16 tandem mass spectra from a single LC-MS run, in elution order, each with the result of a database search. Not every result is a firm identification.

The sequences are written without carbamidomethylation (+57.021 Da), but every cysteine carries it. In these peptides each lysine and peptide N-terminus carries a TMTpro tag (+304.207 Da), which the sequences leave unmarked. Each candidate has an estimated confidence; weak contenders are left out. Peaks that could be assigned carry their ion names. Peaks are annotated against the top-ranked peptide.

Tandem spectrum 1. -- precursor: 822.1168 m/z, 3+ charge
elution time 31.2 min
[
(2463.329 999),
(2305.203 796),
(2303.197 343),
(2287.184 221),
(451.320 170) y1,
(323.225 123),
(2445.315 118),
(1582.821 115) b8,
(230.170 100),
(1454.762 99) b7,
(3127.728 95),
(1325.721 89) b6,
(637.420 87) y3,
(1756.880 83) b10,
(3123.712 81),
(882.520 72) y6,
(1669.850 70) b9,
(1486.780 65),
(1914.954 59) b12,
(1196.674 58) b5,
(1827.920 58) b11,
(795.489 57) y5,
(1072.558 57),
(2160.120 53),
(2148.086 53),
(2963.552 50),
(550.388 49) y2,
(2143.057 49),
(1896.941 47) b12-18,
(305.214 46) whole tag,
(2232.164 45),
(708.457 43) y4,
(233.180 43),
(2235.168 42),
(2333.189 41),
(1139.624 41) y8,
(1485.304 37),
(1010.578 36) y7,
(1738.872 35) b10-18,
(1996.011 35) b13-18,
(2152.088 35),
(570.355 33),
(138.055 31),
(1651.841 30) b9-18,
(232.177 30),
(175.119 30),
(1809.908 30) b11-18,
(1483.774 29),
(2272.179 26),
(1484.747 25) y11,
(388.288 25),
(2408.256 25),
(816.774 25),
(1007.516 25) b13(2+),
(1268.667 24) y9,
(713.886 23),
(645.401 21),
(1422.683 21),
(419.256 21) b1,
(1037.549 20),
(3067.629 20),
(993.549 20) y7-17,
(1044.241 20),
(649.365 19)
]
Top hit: NEKSEEEQSSASVK
Confidence: confident, 99%
Source protein: Heterogeneous nuclear ribonucleoprotein C (Hnrnpc, G3V9R8); Measured neutral mass: 2463.329 Da

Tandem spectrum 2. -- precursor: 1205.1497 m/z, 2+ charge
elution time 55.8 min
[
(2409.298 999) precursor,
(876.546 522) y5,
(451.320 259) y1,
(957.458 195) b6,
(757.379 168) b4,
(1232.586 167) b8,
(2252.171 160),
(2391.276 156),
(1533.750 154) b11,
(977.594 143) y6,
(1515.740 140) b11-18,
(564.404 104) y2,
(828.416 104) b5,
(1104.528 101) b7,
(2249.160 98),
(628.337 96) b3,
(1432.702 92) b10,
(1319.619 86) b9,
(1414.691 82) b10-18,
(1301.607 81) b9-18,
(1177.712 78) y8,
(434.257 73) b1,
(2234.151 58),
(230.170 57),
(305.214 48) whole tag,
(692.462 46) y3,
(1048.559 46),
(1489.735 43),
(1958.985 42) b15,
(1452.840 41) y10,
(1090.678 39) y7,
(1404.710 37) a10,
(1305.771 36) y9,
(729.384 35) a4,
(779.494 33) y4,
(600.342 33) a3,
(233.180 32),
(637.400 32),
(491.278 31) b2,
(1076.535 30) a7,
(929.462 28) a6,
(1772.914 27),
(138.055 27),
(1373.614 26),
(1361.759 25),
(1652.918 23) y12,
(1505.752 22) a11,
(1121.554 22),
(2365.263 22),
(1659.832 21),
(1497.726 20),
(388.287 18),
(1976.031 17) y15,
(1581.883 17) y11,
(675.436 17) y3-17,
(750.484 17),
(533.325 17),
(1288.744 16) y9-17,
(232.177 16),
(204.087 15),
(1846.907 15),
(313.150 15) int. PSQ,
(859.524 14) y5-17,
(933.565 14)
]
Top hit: EGHEAEFQSLTPSQIK
Confidence: confident, 99%
Source protein: Similar to human chromosome 1 open reading frame 198 (C19h1orf198, D3ZY47); Measured neutral mass: 2408.285 Da

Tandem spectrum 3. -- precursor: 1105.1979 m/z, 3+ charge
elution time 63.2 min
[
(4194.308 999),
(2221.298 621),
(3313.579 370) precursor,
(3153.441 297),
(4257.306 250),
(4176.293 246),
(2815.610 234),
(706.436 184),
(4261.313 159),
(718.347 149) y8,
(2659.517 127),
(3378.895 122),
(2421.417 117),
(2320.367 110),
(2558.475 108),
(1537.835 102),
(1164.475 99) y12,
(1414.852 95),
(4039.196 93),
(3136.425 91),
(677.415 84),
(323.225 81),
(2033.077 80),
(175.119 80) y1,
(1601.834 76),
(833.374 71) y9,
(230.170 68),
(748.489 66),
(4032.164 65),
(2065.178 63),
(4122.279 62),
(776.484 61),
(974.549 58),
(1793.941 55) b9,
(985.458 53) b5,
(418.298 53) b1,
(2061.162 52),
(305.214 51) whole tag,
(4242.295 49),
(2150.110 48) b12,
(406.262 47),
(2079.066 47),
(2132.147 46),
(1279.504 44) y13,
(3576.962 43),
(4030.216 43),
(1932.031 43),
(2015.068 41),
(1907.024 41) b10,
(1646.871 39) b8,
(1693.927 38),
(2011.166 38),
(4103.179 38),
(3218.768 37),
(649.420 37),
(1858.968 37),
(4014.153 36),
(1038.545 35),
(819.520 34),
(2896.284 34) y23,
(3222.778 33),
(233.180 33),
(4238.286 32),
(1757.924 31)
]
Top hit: IYCEDKQTFLQDSEDDGETAAGGR
Confidence: probable, 90%
Source protein: Protein IMPACT (Impact, Q5GFD9); Measured neutral mass: 3312.572 Da

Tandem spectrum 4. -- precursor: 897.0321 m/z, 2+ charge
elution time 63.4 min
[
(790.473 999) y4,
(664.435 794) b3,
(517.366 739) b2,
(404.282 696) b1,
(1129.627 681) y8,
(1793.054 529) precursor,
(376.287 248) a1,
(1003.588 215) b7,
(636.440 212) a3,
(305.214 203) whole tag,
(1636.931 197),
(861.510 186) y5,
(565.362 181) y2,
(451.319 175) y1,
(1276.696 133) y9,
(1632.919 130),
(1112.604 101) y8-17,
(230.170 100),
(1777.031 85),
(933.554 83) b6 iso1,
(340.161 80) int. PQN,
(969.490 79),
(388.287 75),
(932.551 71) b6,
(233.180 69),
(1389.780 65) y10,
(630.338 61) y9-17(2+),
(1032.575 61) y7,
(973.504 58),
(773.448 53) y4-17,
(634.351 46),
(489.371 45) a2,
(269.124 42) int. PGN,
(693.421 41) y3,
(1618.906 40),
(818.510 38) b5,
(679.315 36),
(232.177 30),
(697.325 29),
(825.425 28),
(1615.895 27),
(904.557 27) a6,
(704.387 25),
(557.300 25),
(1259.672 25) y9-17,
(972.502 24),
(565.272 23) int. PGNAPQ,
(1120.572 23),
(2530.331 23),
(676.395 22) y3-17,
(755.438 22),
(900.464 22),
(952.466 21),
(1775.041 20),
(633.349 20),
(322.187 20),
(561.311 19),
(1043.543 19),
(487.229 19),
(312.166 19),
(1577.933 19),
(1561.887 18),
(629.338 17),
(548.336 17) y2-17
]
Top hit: VLFPGNAPQNK
Confidence: confident, 99%
Measured neutral mass: 1792.050 Da

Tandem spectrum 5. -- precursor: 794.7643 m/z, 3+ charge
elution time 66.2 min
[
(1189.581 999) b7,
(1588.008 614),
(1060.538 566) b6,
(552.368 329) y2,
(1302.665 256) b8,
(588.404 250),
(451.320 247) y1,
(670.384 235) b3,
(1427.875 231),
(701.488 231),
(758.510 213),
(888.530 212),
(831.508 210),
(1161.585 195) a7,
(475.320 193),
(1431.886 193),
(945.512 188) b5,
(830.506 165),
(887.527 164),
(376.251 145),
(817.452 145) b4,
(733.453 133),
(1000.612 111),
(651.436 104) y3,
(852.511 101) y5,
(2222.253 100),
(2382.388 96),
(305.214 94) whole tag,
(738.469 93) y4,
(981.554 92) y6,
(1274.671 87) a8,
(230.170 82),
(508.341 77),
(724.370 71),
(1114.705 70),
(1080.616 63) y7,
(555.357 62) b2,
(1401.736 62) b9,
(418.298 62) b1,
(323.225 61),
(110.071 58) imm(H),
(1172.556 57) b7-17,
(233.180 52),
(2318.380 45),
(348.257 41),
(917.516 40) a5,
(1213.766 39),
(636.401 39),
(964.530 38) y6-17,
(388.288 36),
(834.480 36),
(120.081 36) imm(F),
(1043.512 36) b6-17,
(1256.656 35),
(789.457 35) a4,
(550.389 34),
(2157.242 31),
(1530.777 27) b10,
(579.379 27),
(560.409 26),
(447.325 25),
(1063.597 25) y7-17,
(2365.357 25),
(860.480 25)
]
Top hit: LHDFQDEIVENSVTK
Confidence: confident, 99%
Measured neutral mass: 2381.271 Da

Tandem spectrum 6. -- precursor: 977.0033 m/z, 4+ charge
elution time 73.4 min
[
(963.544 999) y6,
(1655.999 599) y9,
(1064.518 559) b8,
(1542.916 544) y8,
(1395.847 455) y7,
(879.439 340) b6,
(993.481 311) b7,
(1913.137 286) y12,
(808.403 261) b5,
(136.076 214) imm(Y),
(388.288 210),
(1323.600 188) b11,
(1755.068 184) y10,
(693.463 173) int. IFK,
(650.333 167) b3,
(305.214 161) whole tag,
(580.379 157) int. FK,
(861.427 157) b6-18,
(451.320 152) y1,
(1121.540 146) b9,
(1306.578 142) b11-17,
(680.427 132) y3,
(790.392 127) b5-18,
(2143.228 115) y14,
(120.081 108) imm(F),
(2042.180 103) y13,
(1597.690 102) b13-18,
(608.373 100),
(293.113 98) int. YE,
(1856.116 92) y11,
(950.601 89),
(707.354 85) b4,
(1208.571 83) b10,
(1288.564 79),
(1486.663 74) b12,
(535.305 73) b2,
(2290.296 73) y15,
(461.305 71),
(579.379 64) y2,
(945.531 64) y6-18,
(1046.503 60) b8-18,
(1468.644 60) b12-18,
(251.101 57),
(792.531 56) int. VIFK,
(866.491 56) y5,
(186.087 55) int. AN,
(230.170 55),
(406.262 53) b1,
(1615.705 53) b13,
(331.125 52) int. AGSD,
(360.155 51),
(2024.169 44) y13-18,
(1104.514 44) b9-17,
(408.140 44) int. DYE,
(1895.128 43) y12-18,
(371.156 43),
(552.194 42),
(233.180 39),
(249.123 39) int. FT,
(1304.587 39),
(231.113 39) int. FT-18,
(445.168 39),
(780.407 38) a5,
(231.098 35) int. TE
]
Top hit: TEDGTANAGSDYEFTEGTVIFKPGETQK
Confidence: confident, 99%
Source protein: Sodium/calcium exchanger 1 (Slc8a1, Q01728); Measured neutral mass: 3903.984 Da

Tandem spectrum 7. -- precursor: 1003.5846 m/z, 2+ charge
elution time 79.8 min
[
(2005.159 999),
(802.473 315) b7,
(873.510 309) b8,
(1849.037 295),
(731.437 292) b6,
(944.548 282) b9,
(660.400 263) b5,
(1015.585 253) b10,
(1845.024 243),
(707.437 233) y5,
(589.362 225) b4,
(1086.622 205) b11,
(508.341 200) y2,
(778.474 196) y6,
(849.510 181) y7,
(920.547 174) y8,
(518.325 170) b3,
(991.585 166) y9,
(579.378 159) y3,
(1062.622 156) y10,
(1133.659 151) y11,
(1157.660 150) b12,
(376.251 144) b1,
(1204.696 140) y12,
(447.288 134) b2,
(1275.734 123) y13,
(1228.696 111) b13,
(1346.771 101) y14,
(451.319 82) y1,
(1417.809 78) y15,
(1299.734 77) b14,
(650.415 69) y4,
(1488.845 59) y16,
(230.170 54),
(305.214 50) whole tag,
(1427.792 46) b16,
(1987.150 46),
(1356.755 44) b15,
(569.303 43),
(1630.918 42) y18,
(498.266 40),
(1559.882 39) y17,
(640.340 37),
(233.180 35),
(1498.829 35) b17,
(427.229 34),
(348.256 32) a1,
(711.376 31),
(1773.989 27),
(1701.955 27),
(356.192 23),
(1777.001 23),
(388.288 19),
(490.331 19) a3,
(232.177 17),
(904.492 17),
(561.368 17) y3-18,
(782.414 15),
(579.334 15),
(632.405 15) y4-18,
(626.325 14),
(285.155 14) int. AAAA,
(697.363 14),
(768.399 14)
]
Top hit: AAAAAAAAAAAAAAGAAGK
Confidence: confident, 99%
Source protein: Solute carrier family 12 member 2 (Slc12a2, E9PTX9); Measured neutral mass: 2005.155 Da

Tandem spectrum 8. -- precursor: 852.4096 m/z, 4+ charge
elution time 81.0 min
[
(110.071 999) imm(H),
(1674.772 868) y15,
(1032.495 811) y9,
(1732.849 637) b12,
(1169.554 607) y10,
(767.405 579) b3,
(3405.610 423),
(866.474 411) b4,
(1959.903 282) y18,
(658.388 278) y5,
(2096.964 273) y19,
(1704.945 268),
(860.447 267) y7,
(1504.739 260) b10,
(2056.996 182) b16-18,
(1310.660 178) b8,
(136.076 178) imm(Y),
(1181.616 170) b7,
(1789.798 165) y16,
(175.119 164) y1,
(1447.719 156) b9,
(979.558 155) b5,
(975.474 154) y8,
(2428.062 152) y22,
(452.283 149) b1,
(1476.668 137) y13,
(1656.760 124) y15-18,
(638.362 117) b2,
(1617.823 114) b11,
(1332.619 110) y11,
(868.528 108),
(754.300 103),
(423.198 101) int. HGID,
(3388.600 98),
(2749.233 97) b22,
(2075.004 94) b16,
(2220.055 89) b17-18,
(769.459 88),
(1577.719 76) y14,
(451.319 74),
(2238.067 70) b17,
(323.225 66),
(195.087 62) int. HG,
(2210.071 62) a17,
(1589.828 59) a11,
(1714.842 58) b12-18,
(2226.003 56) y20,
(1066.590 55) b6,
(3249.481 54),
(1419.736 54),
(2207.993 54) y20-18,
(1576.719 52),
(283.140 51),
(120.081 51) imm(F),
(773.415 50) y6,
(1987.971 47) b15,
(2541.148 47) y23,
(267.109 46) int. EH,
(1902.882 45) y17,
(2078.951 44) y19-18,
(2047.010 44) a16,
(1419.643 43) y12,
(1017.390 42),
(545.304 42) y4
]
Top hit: FWEVISDEHGIDPTGSYHGDSDLQLER
Confidence: confident, 99%
Measured neutral mass: 3405.609 Da

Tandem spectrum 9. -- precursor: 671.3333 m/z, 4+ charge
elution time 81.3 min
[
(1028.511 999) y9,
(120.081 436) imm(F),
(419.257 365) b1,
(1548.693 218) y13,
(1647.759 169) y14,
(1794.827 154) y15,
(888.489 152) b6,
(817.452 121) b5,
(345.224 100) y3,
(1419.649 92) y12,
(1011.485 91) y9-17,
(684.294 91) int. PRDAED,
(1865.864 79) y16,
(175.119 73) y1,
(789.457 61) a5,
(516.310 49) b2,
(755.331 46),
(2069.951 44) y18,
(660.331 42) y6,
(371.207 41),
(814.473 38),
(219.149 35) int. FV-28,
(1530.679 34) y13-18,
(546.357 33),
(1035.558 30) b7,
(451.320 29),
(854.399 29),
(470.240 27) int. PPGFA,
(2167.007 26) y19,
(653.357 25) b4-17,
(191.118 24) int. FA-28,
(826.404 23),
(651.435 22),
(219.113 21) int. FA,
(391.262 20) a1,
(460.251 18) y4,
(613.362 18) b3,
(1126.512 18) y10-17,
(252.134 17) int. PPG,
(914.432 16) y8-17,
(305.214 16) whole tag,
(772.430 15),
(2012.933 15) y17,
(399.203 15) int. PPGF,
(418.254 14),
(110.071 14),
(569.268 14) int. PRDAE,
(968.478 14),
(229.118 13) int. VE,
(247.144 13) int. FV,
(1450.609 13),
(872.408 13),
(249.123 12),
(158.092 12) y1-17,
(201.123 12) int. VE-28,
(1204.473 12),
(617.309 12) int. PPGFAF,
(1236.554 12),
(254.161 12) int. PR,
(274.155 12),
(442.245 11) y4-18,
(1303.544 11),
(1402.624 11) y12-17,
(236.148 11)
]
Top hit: NPPGFAFVEFEDPRDAEDAVR
Confidence: confident, 99%
Measured neutral mass: 2681.304 Da

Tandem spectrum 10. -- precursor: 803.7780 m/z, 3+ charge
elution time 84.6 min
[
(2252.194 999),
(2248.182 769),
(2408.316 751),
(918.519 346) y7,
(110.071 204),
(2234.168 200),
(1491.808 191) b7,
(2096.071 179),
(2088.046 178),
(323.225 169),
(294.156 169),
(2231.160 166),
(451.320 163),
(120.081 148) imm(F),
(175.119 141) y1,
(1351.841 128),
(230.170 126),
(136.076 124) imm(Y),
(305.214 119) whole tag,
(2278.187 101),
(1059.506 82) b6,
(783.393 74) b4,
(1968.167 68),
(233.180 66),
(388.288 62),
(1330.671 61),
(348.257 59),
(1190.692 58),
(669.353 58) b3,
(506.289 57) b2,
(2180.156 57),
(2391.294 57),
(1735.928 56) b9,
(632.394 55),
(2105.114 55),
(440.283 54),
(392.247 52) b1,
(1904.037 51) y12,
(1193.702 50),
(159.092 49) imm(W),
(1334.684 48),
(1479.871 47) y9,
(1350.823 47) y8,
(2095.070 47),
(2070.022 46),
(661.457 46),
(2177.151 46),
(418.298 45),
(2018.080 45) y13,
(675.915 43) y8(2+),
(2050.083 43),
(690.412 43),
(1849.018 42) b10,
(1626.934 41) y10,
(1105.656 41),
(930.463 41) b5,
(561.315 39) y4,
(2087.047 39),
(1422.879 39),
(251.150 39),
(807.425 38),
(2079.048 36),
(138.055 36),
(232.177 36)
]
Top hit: SNYNFEKPFLWLSR
Confidence: confident, 99%
Source protein: GTP-binding nuclear protein Ran (1700009N14Rikl, A6IIQ5); Measured neutral mass: 2408.312 Da

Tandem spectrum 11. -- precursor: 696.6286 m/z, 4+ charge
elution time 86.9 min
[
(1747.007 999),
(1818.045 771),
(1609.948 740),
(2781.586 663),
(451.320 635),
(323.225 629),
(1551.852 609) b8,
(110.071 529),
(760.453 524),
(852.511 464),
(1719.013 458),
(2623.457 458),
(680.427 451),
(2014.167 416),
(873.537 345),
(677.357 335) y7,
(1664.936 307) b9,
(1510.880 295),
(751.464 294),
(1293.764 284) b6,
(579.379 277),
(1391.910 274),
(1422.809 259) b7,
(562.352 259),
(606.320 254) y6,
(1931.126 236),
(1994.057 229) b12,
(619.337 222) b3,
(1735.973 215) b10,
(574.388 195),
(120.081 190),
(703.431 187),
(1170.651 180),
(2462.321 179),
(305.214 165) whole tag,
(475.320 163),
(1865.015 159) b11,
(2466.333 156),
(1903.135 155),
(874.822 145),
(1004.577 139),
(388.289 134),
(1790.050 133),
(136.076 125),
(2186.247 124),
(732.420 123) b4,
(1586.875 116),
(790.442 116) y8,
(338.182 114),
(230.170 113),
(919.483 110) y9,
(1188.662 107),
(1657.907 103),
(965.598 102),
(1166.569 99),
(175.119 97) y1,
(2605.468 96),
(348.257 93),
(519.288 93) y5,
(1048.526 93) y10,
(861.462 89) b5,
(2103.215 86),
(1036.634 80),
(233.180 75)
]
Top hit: QADLEKEELAEELASSLSGR
Confidence: confident, 99%
Source protein: Myosin-11 (Fragments) (Myh11, Q63862); Measured neutral mass: 2782.485 Da

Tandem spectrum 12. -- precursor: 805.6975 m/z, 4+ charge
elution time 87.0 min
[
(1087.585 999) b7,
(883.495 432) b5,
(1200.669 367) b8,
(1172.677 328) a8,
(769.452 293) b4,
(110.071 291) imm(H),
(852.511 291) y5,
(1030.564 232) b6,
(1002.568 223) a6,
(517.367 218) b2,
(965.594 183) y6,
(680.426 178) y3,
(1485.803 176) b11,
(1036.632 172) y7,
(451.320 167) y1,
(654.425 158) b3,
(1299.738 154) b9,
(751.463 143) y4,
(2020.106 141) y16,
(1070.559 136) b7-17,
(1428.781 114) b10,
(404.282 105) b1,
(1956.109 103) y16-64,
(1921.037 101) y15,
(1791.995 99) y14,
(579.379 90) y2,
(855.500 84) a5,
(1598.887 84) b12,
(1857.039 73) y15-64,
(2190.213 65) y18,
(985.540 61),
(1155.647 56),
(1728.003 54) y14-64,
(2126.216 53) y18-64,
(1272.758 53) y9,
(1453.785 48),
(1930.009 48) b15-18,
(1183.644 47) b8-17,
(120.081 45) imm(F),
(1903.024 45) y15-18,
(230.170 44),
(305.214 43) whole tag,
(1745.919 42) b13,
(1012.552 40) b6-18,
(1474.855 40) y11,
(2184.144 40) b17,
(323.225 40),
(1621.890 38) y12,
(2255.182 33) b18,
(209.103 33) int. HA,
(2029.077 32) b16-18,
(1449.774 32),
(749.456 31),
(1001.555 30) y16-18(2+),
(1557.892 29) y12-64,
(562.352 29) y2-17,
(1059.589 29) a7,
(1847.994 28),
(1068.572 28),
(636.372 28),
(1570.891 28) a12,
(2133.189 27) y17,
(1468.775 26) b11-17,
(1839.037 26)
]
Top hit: VIHDNFGIVEGLM[Oxidation]TTVHAITATQK
Confidence: confident, 99%
Measured neutral mass: 3218.761 Da

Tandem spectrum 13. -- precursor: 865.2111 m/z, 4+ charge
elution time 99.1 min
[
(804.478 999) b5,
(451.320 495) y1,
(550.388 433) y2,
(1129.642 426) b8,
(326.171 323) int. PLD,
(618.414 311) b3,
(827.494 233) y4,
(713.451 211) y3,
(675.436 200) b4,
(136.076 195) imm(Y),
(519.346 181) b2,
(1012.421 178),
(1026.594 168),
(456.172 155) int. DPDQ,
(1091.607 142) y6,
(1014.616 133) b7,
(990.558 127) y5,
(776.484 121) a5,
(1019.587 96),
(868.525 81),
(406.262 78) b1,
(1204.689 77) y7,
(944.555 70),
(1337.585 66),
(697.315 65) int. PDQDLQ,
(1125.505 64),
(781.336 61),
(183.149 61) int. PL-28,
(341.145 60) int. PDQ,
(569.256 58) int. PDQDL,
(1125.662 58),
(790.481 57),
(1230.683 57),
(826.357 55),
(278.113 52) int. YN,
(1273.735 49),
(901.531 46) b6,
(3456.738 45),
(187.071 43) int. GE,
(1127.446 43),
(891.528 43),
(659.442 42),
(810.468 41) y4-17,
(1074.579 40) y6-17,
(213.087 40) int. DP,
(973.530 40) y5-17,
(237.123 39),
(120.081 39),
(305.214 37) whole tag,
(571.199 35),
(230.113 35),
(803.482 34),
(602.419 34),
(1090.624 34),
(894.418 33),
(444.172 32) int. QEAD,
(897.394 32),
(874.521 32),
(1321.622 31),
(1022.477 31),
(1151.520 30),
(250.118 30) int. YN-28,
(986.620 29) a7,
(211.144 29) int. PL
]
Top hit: TLVGEPLDPDQDLQEADILTYNYVK
Confidence: confident, 99%
Measured neutral mass: 3456.815 Da
Likely also present: ALIGMTAGATGAFVGTPAEVALIR [z=3] - 602.419: b3 | 659.442: b4 | 790.481: b5 | 868.525: y8 | 891.528: b6 | 1019.587: b8 | 1026.594: y10 | 1090.624: b9 | 1125.662: y11

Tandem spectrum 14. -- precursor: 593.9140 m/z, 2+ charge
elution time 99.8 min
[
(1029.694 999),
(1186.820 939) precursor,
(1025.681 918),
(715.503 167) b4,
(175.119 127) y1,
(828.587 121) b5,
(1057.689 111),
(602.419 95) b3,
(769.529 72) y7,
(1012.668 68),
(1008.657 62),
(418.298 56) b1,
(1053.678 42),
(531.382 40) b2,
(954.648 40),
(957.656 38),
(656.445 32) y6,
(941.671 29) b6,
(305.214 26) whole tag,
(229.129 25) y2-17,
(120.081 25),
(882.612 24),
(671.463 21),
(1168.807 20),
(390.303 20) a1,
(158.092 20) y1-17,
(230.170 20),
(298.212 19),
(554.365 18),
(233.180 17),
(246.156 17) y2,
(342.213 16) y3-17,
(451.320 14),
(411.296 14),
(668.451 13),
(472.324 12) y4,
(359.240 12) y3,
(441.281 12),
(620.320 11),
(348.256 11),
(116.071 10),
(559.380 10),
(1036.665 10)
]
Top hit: LLALLLAR
Confidence: possible, 50%
Next best: ILAILIAR, possible, 50%
Measured neutral mass: 1185.813 Da

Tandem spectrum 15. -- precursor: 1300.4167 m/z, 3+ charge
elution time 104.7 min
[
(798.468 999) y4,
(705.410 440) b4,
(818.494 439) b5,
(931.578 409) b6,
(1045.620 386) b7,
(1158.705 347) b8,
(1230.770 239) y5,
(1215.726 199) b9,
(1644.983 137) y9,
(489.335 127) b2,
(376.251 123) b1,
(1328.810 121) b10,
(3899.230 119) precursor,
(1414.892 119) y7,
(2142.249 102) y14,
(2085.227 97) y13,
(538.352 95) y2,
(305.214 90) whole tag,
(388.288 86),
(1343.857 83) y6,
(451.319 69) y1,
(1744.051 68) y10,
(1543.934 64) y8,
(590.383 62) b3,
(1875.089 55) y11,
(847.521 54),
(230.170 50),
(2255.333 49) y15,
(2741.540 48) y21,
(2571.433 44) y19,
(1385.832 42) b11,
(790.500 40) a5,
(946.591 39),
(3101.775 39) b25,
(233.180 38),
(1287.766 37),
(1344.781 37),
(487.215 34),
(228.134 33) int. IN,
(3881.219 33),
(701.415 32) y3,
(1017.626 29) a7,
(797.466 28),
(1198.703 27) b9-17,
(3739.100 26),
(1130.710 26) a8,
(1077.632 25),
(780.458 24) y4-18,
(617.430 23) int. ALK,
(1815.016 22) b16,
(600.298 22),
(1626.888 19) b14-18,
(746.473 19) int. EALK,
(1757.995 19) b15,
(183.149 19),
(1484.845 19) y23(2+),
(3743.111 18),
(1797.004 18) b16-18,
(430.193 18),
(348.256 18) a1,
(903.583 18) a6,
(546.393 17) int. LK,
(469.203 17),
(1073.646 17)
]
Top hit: AITDIINIGIGGSDLGPLMVTEALKPYSK
Confidence: confident, 99%
Source protein: Glucose-6-phosphate isomerase (Gpi, Q6P6V0); Measured neutral mass: 3898.228 Da

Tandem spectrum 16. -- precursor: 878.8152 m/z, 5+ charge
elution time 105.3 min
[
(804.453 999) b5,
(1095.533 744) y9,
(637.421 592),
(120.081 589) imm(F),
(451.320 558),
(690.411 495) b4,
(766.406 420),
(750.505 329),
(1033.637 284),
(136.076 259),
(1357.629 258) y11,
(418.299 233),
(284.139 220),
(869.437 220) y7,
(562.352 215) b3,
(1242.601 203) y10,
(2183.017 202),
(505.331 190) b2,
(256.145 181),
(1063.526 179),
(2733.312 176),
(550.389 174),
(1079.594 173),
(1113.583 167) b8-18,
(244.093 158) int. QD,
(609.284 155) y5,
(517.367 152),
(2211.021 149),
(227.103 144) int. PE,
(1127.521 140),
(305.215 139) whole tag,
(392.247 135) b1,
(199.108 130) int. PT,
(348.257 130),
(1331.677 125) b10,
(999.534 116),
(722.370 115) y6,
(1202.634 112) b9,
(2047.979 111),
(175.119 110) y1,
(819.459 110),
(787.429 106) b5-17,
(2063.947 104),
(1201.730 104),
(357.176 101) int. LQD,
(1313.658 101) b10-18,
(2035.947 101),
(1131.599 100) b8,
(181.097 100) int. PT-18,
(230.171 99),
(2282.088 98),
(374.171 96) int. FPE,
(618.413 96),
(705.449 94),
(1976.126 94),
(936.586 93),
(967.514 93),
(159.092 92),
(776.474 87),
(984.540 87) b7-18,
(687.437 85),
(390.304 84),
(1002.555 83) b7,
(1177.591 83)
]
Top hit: SLGQNPTEAELQDM[Oxidation]INEVDADGNGTIDFPEFLTMMAR
Confidence: probable, 90%
Measured neutral mass: 4389.040 Da

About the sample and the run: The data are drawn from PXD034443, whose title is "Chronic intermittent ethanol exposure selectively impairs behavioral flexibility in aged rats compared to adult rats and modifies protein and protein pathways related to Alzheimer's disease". Material from Rattus norvegicus was analysed. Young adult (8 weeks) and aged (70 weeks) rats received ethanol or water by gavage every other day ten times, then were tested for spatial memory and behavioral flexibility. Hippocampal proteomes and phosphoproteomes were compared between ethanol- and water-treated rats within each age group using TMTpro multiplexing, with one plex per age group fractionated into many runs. Recorded for this sample: material: hippocampus; time: aged (70 weeks old at start); tmt mix: ethanol gavage and water gavage rats; fraction: 19. Protease for the digest: trypsin. Instrument of acquisition: Q Exactive HF.